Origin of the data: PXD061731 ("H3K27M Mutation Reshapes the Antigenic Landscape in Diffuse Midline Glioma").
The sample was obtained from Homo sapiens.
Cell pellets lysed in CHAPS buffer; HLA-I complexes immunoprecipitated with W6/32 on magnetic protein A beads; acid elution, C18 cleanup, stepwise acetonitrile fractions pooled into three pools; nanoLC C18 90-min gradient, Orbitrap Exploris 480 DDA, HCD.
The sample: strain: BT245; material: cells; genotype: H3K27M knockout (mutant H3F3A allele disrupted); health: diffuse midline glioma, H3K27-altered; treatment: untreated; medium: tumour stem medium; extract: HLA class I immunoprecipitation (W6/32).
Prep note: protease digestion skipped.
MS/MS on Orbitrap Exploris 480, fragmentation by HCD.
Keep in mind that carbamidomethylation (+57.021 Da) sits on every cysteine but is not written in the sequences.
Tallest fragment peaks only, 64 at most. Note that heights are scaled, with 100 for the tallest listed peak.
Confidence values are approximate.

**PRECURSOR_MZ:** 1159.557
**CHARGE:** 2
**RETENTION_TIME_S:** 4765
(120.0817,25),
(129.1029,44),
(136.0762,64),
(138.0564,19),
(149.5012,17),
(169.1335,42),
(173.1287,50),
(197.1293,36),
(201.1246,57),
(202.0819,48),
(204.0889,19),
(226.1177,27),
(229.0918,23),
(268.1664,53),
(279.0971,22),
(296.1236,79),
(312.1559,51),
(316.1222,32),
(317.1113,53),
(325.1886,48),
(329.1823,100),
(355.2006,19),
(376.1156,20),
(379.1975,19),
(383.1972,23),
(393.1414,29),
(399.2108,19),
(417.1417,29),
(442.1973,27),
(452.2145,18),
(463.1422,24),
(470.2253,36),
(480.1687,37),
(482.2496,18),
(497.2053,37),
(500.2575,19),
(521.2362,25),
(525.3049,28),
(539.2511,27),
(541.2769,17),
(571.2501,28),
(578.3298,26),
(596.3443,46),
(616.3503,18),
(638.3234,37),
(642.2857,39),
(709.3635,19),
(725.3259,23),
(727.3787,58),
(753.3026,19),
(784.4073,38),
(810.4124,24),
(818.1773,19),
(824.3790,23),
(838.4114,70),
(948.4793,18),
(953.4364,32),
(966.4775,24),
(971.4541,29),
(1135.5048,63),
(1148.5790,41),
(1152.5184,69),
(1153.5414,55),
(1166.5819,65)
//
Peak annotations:
ion	m/z
y2	296.12
y4	497.21
y11	1152.52
b2	201.12
b3	329.18
b5	525.30
b6	596.34
b7	727.38
b8	784.41
b12	1166.58
y2-NH3	279.10
y3-NH3	393.14
y4-NH3	480.17
y7-NH3	753.30
y11-NH3	1135.50
b3-NH3	312.16
b6-H2O	578.33
b7-H2O	709.36
b12-H2O	1148.58
a2	173.13
PV-CO internal	169.13
PV internal	197.13
SN internal	202.08
QP internal	226.12
NN internal	229.09
PVA internal	268.17
VQP internal	325.19
PVDAS internal	470.23
imm(Y)	136.08
ID: TVQPVAMGPDGLPVDASSVSNNY (prob. 90%)
Modifications: none
Formula: C99H156N26O36S
Explained intensity: 58%
Precursor neutral mass: 2317.099 Da
Order taken from the database: T1-V2, P4-V5, P9-L12, P13-V19, S20-N21, N22-Y23